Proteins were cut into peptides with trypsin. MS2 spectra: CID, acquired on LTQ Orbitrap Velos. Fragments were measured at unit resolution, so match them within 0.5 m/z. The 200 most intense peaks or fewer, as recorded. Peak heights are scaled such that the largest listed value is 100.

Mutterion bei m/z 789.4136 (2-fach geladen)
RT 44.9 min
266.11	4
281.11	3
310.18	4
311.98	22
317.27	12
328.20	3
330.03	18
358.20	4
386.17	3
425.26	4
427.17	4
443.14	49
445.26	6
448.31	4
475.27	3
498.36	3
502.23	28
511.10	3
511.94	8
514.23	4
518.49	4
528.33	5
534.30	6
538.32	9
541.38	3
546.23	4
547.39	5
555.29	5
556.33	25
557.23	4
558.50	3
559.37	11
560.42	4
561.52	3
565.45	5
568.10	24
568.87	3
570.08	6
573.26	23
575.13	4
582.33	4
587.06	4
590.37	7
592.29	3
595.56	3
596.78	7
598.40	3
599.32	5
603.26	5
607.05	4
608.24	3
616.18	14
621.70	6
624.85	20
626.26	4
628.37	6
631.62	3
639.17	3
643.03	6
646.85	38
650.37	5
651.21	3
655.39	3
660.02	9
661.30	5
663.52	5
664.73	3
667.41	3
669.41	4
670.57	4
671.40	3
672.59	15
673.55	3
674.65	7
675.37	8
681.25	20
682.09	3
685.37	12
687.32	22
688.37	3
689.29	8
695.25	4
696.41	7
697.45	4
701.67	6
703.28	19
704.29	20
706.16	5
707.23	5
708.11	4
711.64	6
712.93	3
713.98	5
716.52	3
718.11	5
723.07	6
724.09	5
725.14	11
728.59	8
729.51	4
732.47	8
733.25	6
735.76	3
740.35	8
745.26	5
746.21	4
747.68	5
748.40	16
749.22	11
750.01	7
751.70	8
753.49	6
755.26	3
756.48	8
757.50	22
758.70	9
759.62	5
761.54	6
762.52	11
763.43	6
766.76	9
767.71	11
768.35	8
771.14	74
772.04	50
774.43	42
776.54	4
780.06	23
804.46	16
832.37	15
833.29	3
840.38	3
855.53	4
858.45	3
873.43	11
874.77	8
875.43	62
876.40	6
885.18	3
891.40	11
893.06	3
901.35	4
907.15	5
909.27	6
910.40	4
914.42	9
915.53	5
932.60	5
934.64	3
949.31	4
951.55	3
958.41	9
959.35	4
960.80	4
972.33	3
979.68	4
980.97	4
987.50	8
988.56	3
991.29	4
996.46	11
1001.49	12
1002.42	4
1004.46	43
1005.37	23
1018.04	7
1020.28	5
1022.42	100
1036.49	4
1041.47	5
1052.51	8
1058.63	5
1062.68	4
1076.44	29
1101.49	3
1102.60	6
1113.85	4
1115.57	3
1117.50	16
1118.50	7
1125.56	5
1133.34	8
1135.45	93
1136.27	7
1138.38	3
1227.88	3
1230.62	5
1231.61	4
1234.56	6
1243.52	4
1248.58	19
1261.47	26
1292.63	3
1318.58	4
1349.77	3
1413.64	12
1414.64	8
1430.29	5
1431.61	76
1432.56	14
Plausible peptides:
  DTIIIM[+15.9949]TSNAGQGIK 0.99
Formula: C66H116N18O24S; Mass error: -0.3 ppm; Matched intensity: 43%; Backbone bonds with an ion: 13 of 14; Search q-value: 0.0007; Neutral mass: 1576.813 Da
Annotated peaks: 317.27 y3, 330.03 b3, 427.17 y4-H2O, 443.14 b4, 445.26 y4, 502.23 y5, 538.32 b5-H2O, 555.29 y6-H2O, 556.33 b5, 557.23 b5 iso1, 573.26 y6, 624.85 y12++, 675.37 a6, 681.25 y13++, 685.37 b6-H2O, 687.32 y7, 688.37 y7 iso1, 703.28 b6, 774.43 y8, 804.46 b7, 873.43 b8-H2O, 875.43 y9, 876.40 y9 iso1, 891.40 b8, 987.50 b9-H2O, 988.56 b9-H2O iso1, 1022.42 y10, 1076.44 b10, 1117.50 y11-H2O, 1135.45 y11, 1136.27 y11 iso1, 1230.62 y12-H2O, 1243.52 b12-H2O, 1248.58 y12, 1261.47 b12, 1318.58 b13, 1413.64 b14-H2O, 1431.61 b14, 1432.56 b14 iso1